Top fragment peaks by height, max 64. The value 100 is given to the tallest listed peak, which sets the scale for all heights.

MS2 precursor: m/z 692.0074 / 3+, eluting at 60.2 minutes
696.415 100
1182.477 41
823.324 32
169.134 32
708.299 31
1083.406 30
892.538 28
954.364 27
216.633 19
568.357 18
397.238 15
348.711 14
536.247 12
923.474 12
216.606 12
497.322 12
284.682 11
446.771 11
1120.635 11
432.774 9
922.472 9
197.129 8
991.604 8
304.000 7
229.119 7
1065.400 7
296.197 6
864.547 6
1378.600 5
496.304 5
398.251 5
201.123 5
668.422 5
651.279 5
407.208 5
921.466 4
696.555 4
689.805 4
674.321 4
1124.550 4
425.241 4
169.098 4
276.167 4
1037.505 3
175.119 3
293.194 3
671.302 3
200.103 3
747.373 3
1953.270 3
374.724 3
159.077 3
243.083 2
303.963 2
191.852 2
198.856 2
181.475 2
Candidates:
  RIQVAQPVVEMDGDEMTR: confident
PTMs: none
Theoretical neutral mass: 2072.9983 Da
Error: +1.0 ppm
Share of listed intensity explained: 82%
Protein match: Isocitrate dehydrogenase [NADP] (idh2, Q7ZUP6)
Taxon: Danio rerio
Precursor neutral mass: 2073.000 Da
Order taken from the database: R1-Q3
Peak identities: 169.134 = internal-PV-CO; 175.119 = y1; 197.129 = internal-PV; 200.103 = internal-AQ; 201.123 = internal-VE-CO; 229.119 = internal-VE; 276.167 = y2; 284.682 = b5++; 296.197 = internal-PVV; 348.711 = b6++; 397.238 = b7++; 398.251 = b3; 407.208 = y3; 425.241 = internal-PVVE; 446.771 = b8++; 496.304 = b9++; 497.322 = b4; 536.247 = y4; 568.357 = b5; 651.279 = y5; 668.422 = a6; 689.805 = y12++; 696.415 = b6; 708.299 = y6; 823.324 = y7; 864.547 = a8; 892.538 = b8; 954.364 = y8; 991.604 = b9; 1037.505 = prec++; 1065.400 = y9-H2O; 1083.406 = y9; 1120.635 = b10; 1182.477 = y10; 1378.600 = y12

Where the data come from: The sample was taken from Danio rerio. Sample conditions: material: photoreceptor outer segments (retina); genotype: wild type sibling; time: adult, 5 months; extract: sucrose gradient enriched outer segments. Protease used: trypsin. Fragmentation was carried out by HCD, with Q Exactive HF as the instrument.